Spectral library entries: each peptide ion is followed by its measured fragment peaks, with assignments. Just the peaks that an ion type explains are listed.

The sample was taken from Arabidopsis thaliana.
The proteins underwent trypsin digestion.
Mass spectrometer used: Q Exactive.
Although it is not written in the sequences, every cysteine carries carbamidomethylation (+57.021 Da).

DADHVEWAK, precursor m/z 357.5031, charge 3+
129.103 : 81 (y1-H2O)
130.087 : 79 (y1-NH3)
147.114 : 100 (y1)
159.077 : 49 (a2)
159.092 : 35 (Imm-W)
187.071 : 4 (b2)
200.140 : 7 (y2-H2O)
201.125 : 20 (y2-NH3)
218.152 : 36 (y2)
324.132 : 6 (internal ADH)
352.162 : 14 (internal DHV)
385.204 : 24 (y6 2+)
404.231 : 21 (y3)
433.709 : 5 (y7-H2O 2+)
442.717 : 15 (y7 2+)
481.207 : 12 (internal DHVE)
515.264 : 15 (y4-H2O)
533.274 : 7 (y4)
632.342 : 28 (y5)
667.279 : 6 (b6)
Probability: 99%